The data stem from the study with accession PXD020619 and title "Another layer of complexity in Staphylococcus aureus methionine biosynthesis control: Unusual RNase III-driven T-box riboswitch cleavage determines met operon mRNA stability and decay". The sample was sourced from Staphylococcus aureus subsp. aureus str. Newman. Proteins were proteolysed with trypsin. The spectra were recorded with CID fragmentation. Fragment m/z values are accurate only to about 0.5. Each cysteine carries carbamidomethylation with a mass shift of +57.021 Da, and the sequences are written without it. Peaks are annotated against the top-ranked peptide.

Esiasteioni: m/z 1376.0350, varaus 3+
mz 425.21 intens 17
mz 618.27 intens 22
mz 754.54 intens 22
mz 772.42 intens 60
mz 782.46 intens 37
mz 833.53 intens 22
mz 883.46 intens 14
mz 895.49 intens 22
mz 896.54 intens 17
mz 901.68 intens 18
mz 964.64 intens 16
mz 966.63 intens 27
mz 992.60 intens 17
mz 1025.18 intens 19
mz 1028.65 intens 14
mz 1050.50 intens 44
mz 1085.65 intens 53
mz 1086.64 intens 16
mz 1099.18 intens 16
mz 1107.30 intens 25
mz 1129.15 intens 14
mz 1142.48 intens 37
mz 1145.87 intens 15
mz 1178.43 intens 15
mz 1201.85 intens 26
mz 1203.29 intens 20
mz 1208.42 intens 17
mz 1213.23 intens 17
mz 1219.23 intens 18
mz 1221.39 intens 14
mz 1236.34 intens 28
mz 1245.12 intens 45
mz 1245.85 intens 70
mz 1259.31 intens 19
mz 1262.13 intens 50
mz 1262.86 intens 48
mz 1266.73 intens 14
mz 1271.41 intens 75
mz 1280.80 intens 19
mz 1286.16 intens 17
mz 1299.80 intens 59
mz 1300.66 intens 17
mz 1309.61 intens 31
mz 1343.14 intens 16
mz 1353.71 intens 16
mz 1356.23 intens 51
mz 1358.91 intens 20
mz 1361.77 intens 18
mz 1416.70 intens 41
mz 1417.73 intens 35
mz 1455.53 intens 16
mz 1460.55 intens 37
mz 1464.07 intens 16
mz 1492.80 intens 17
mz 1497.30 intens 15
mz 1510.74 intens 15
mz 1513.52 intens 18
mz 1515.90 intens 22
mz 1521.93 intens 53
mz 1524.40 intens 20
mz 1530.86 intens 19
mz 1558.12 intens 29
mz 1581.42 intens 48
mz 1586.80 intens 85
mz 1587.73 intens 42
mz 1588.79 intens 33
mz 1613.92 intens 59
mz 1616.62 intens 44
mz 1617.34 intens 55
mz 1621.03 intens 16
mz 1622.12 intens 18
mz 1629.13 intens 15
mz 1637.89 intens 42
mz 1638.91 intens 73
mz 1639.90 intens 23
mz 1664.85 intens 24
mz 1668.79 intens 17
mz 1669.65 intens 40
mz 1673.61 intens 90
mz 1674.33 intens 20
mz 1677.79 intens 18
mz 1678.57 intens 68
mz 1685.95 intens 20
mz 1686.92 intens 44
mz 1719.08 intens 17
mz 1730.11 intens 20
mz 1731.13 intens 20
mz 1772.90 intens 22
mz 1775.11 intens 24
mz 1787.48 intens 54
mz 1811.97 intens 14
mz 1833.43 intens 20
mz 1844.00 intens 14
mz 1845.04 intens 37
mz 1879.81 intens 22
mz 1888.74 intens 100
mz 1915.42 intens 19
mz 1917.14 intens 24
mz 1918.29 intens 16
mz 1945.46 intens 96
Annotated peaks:
ion	m/z
y_6	772.42
y_7	901.68
y_9	1085.65
y_12	1416.70
y_14	1586.80
y_15	1685.95
y_16	1772.90
y_17	1844.00
y_23^2	1245.12
y_24^2	1309.61
y_30^2	1616.62
y_35^3	1259.31
b_7	782.46
b_8	895.49
b_9	966.63
b_15	1637.89
b_18^2	992.60
b_19^2	1050.50
b_21^2	1142.48
b_23^2	1221.39
b_28^2	1464.07
b_32^2	1677.79
y_7-H2O	883.46
y_23-H2O^2	1236.34
b_14-NH3	1492.80
y_15-NH3 or b_32-H2O^2	1668.79
y_9 M+1	1086.64
y_12 M+1	1417.73
y_14 M+1	1587.73
Proposed peptides:
  THLSDLDIANQSTLQPIK[Label:13C(6)15N(2)]DIAASVGISEDALEPYGHYK[Label:13C(6)15N(2)] [secure, 99%]
Modifications: a heavy SILAC label on K18 and a heavy SILAC label on K38 | Elemental formula: C169[13C]12H285N43[15N]4O62 | Theoretical neutral mass: 4125.0877 Da | Mass error: -1.1 ppm | Backbone bonds with an ion: 17 of 37 | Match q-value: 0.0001 | Taxon: Staphylococcus aureus | Observed mass: 4125.083 Da | Order taken from the database: T1-L3, S4-D7, N10-L14, P16-K18, I20-A21, G25-I26, S27-E28, A30-L31, P33-K38